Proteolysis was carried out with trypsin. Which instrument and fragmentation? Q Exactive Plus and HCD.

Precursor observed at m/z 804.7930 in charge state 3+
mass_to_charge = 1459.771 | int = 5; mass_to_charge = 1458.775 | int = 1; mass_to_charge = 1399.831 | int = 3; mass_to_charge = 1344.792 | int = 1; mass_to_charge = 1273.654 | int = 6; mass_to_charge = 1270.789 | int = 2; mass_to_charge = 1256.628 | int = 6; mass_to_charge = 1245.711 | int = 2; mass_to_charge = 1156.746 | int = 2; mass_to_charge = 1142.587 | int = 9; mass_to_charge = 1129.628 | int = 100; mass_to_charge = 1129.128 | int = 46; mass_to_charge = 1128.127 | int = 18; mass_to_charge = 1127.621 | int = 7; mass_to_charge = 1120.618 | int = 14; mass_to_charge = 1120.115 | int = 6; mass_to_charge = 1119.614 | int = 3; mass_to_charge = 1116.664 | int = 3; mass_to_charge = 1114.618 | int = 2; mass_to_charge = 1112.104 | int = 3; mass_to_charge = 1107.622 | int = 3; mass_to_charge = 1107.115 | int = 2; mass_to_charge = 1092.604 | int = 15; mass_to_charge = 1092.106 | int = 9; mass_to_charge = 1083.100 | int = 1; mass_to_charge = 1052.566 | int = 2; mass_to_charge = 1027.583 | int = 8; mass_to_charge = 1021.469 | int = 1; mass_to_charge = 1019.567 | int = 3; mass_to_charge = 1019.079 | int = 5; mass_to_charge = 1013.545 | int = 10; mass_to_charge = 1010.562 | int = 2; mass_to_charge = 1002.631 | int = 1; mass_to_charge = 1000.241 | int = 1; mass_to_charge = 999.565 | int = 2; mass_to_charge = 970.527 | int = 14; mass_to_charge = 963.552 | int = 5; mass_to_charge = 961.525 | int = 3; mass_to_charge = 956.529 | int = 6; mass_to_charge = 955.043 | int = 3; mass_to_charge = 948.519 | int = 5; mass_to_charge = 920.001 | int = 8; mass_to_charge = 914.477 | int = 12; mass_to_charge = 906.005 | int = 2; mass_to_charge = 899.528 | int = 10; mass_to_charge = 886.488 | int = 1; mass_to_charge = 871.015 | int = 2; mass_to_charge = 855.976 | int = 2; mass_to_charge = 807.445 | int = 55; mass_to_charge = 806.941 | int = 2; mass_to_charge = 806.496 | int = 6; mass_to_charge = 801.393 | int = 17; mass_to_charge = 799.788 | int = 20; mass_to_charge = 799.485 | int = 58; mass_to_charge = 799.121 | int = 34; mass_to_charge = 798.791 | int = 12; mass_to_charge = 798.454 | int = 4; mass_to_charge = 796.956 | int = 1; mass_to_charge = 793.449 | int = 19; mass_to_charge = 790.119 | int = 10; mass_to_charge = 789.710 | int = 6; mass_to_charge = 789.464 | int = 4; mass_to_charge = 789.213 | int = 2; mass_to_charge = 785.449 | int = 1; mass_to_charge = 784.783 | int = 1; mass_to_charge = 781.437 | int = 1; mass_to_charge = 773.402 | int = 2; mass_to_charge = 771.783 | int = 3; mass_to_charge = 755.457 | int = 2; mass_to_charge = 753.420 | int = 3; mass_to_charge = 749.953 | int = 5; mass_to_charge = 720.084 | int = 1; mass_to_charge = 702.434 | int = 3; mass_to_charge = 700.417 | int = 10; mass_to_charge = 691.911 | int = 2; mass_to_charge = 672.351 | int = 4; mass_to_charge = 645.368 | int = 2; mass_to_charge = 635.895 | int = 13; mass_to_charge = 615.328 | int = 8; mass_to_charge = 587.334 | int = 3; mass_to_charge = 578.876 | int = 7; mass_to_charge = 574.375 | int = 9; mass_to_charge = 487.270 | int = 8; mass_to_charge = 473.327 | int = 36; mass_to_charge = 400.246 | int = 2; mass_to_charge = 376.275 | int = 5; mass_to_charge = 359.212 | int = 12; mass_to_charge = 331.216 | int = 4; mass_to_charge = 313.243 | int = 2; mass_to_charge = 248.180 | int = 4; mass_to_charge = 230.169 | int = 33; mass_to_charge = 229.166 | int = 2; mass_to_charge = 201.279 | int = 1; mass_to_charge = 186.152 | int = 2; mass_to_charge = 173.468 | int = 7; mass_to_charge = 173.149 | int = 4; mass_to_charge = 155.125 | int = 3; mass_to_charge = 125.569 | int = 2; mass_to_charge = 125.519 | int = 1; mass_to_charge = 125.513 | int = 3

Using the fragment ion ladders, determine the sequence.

Precursor record: m/z 804.7930 | charge 3+ | neutral mass 2411.357 Da.

The y ladder begins at 19.018 (water plus a proton) and is read from the C-terminus:
y1 376.275: +357.257 = K(+229.16)
y2 473.327: +97.052 = P
y3 574.375: +101.048 = T
y4 702.434: +128.059 = Q
y5 799.485: +97.051 = P
y6 1156.746: +357.261 = K(+229.16)
y7 1270.789: +114.043 = N
y8 1399.831: +129.042 = E
Delta (MH+ - last y): 1012.53 = a gap, not read here

Starting from a proton (1.007), the b series reads from the N-terminus:
b1 359.212: +358.205 = E with the terminal +229.16
b2 487.270: +128.058 = Q
b3 615.328: +128.058 = Q
b4 672.351: +57.023 = G
b5 801.393: +129.042 = E
b6 914.477: +113.084 = L/I
b7 1013.545: +99.068 = V
b8 1142.587: +129.042 = E
b9 1256.628: +114.041 = N

Peptide match (+229.16)-EQQGEIVENK(+229.16)PQTPK(+229.16); calc. mass 2411.363 Da. These steps cannot tell L from I.

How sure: 99%
Labelled peaks: 376.275 -> y1 +K(+229.16), 473.327 -> y2 +P, 574.375 -> y3 +T, 702.434 -> y4 +Q, 799.485 -> y5 +P, 400.246 -> y5(2+), 1156.746 -> y6 +K(+229.16), 578.876 -> y6(2+), 1270.789 -> y7 +N, 635.895 -> y7(2+), 1399.831 -> y8 +E, 700.417 -> y8(2+), 749.953 -> y9(2+) +V, 806.496 -> y10(2+) +I, 871.015 -> y11(2+) +E, 899.528 -> y12(2+) +G, 963.552 -> y13(2+) +Q, 1027.583 -> y14(2+) +Q, 359.212 -> b1 +(+229.16)-E, 487.270 -> b2 +Q, 615.328 -> b3 +Q, 672.351 -> b4 +G, 801.393 -> b5 +E, 914.477 -> b6 +I, 1013.545 -> b7 +V, 1142.587 -> b8 +E, 1256.628 -> b9 +N, 807.445 -> b10(2+) +K(+229.16), 855.976 -> b11(2+) +P, 920.001 -> b12(2+) +Q, 970.527 -> b13(2+) +T, 691.911 -> y8-17(2+), 955.043 -> y13-17(2+), 1019.079 -> y14-17(2+), 961.525 -> b13-18(2+), 331.216 -> a1, 587.334 -> a3, 773.402 -> a5, 886.488 -> a6, 798.791 -> prec-18(3+), 799.121 -> prec-17(3+), 230.169 -> tag ion